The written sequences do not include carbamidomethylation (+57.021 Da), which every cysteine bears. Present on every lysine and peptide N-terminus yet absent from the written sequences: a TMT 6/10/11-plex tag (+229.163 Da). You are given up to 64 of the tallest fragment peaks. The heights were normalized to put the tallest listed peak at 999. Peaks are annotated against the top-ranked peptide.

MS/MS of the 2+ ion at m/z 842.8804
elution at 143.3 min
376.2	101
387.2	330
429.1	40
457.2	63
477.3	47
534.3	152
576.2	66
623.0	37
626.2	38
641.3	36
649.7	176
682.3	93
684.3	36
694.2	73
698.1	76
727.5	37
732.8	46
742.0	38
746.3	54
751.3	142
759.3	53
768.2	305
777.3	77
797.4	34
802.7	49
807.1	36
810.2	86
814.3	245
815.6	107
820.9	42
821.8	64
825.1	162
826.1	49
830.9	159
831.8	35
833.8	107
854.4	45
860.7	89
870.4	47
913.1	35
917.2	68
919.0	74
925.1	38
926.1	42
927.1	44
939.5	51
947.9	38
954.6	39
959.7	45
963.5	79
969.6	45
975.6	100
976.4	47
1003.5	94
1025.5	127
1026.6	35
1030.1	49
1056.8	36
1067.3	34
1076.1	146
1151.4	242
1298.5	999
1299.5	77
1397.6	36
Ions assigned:
- y4, 387.2
- y5 +F, 534.3
- y7 +PD, 746.3
- y9 +CP, 1003.5
- b3 +ECY, 682.3
- b5 +CP, 939.5
- b7 +PD, 1151.4
- b8 +F, 1298.5
- a4, 814.3
- precursor-H2O 2+, 833.8
- b8 isotope, 1299.5
Leading candidate: ECYCPPDFPSAL (medium)
Neutral mass: 1683.746 Da

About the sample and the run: This one is from Homo sapiens. The peptides result from digestion with trypsin. Tandem mass spectra were obtained on Orbitrap Fusion by means of CID fragmentation. Fragment m/z values are accurate only to about 0.5.